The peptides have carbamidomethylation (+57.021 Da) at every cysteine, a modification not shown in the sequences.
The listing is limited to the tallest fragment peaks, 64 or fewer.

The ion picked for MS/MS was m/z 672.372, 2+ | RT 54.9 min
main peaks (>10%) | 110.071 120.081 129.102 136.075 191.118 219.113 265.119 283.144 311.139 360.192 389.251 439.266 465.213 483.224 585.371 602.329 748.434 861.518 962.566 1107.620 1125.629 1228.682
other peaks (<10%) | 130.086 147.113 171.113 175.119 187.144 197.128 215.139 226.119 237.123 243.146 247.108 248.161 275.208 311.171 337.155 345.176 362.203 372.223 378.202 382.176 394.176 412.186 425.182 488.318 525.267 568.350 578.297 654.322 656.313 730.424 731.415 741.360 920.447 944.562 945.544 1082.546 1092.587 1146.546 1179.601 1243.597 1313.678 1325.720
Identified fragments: {"147.113": "y_1 +K", "275.208": "y_2 +K", "389.251": "y_3 +N", "488.318": "y_4 +V", "585.371": "y_5 +P", "748.434": "y_6 +Y", "861.518": "y_7 +L", "962.566": "y_8 +T", "1125.629": "y_9 +Y", "219.113": "b_2 +AF", "382.176": "b_3 +Y", "483.224": "b_4 +T", "129.102": "y_1-H2O", "130.086": "y_1-NH3", "372.223": "y_3-NH3", "568.350": "y_5-NH3", "731.415": "y_6-NH3", "944.562": "y_8-H2O", "945.544": "y_8-NH3", "1107.620": "y_9-H2O", "465.213": "b_4-H2O", "578.297": "b_5-H2O", "741.360": "b_6-H2O", "191.118": "a_2", "187.144": "int TL-CO", "197.128": "int PV", "215.139": "int TL", "237.123": "int YT-CO", "243.146": "int NK", "247.108": "int YT-H2O", "265.119": "int YT", "283.144": "int FY-CO", "311.139": "int FY", "311.171": "int PVN", "360.192": "int YPV", "378.202": "int YTL", "394.176": "int FYT-H2O", "412.186": "int FYT", "439.266": "int PVNK", "525.267": "int FYTL", "120.081": "immonium F", "136.075": "immonium Y"}
Proposed sequence: AFYTLYPVNKK - 99%
Molecular formula: C66H98N14O16
Theoretical neutral mass: 1342.7285 Da
Backbone bonds with an ion: 9 of 10
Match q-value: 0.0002
Neutral mass: 1342.729 Da
Termini: one end was not made by the enzyme
Residues whose order the peaks leave open: A1-F2

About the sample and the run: Digestion was done with trypsin. The instrument used was Orbitrap Exploris 480.